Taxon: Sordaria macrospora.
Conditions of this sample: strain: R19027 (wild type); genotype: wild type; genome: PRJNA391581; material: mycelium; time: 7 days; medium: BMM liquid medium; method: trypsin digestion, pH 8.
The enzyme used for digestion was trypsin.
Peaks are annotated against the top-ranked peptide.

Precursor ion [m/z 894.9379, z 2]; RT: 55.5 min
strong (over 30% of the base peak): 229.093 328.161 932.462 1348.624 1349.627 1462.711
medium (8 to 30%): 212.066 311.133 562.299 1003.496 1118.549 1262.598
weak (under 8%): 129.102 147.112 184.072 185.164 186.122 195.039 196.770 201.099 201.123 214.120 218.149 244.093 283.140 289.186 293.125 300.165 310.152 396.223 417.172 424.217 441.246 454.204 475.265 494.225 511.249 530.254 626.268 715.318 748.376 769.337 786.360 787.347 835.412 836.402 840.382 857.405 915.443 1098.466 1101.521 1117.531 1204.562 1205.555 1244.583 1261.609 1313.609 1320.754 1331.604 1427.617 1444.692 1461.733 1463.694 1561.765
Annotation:
129.102: y1-H2O
147.112: y1
186.122: NV-CO internal
201.099: a2
201.123: y2-NH3
212.066: b2-NH3
214.120: NV internal
218.149: y2
229.093: b2
283.140: NAP internal
289.186: y3
300.165: a3
310.152: b3-H2O
311.133: b3-NH3
328.161: b3
424.217: b4-NH3
441.246: b4
475.265: y4
511.249: b5-NH3
562.299: y5
715.318: PSWSWA internal
748.376: y6
769.337: b8-NH3
786.360: b8
835.412: y7
840.382: b9-NH3
857.405: b9
915.443: y8-NH3
932.462: y8
1003.496: y9
1117.531: y10
1204.562: y11
1244.583: y12-NH3
1261.609: y12
1331.604: y13-NH3
1348.624: y13
1349.627: y13 isotope
1444.692: y14-NH3
Best match: NNVISGSNAPSWSWAAK
Match probability: 99%
Mods: none | Molecular formula: C79H117N23O25 | Theoretical neutral mass: 1787.8591 Da | Matched intensity: 78% | Bond coverage: 15 of 16 | Protein: Heterokaryon incompatibility domain-containing protein (SMACR_00042, A0A8S8ZG63) | Position in protein: 562-578 | Species: Sordaria macrospora | Observed mass: 1787.861 Da | Order not fixed by the main ion series: none